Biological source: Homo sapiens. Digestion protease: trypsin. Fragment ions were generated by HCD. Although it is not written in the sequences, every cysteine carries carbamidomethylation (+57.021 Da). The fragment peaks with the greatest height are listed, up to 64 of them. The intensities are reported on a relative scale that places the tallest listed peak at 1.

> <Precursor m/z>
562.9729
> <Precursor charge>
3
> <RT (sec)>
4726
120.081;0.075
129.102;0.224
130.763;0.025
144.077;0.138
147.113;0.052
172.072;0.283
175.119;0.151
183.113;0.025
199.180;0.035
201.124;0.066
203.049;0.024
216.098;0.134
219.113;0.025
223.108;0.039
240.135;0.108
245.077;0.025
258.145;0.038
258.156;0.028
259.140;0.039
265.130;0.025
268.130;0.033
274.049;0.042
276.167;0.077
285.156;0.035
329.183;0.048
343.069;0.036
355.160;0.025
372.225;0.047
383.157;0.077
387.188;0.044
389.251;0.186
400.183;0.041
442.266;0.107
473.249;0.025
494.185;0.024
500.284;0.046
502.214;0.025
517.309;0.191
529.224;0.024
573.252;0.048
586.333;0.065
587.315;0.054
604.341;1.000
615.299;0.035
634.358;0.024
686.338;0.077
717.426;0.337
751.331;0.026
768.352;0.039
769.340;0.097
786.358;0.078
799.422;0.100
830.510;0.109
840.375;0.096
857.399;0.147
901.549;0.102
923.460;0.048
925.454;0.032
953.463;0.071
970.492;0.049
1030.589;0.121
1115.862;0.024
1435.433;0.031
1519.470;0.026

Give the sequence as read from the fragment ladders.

With m/z 562.9729 and charge 3+, the precursor has a neutral mass of 1685.897 Da.

Reading from the C-terminal end, the y series starts at water plus a proton (19.018):
y1 175.119: +156.101 = R
y2 276.167: +101.048 = T
y3 389.251: +113.084 = L/I
y4 517.309: +128.058 = Q
y5 604.341: +87.032 = S
y6 717.426: +113.085 = L/I
y7 830.510: +113.084 = L/I
y8 901.549: +71.039 = A
y9 1030.589: +129.040 = E
From the final y ion to the full peptide (MH+): 656.32 = a stretch of undetermined residues

Stepping through the b ions from the N-terminus, beginning from a proton (1.007):
b 172.072: +171.065 = a gap, perhaps G + N
b 285.156: +113.084 = L/I
b 400.183: +115.027 = D
b 529.224: +129.041 = E
b 786.358: +257.134 = a gap, perhaps A + W, or E + K, or R + T
b 857.399: +71.041 = A
b 970.492: +113.093 = L/I

b 529.224 plus y 1030.589 differs from the neutral mass plus two protons by 128.10 = K

The steps fix [gap 171.065]LDEKEALLSQLTR, where a mass stands for residues that they leave open. L stands for leucine or isoleucine, which have the same mass.

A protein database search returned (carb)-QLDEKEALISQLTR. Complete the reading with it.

Gap 171.065 -> (carb)-Q (171.064)
The peptide's calculated mass is 1685.895 Da.

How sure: near certain, 99%
Peaks accounted for:
144.077 → a1
172.072 → b1
175.119 → y1
183.113 → int IS-H2O
201.124 → int IS
216.098 → int SQ
240.135 → int EK-H2O
245.077 → int DE
258.145 → int EK
258.156 → y2-H2O
259.140 → y2-NH3
268.130 → b2-NH3
276.167 → y2
285.156 → b2
329.183 → int KEA
372.225 → y3-NH3
383.157 → b3-NH3
387.188 → int EKE
389.251 → y3
400.183 → b3
442.266 → int KEAL
500.284 → y4-NH3
502.214 → int DEKE
517.309 → y4
529.224 → b4
586.333 → y5-H2O
587.315 → y5-NH3
604.341 → y5
717.426 → y6
768.352 → b6-H2O
769.340 → b6-NH3
786.358 → b6
830.510 → y7
840.375 → b7-NH3
857.399 → b7
901.549 → y8
953.463 → b8-NH3
970.492 → b8
1030.589 → y9